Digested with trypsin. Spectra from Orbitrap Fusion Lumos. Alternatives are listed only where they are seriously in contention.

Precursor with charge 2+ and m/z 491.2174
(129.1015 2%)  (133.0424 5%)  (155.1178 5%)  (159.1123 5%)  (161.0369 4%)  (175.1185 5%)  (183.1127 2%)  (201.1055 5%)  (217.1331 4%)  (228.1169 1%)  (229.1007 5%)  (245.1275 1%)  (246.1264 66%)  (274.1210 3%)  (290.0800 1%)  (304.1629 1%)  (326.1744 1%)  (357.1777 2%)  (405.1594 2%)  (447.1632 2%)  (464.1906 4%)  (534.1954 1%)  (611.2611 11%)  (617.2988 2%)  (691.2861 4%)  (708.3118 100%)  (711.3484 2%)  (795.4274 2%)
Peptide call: C[+57.0215]IPFC[+57.0215]ER (0.99)
Modified residues: carbamidomethylation on C1 and carbamidomethylation on C5
Mass error: -0.6 ppm
Explained intensity: 84%
Order not fixed by the main ion series: C1-I2
Fragment matches:
- 133.0424: a1
- 175.1185: y1
- 217.1331: int(PF-CO)
- 245.1275: int(PF)
- 246.1264: a2
- 274.1210: b2
- 290.0800: int(C[+57.0215]E)
- 304.1629: y2
- 405.1594: int(PFC[+57.0215])
- 447.1632: y3-NH3
- 464.1906: y3
- 611.2611: y4
- 691.2861: y5-NH3
- 708.3118: y5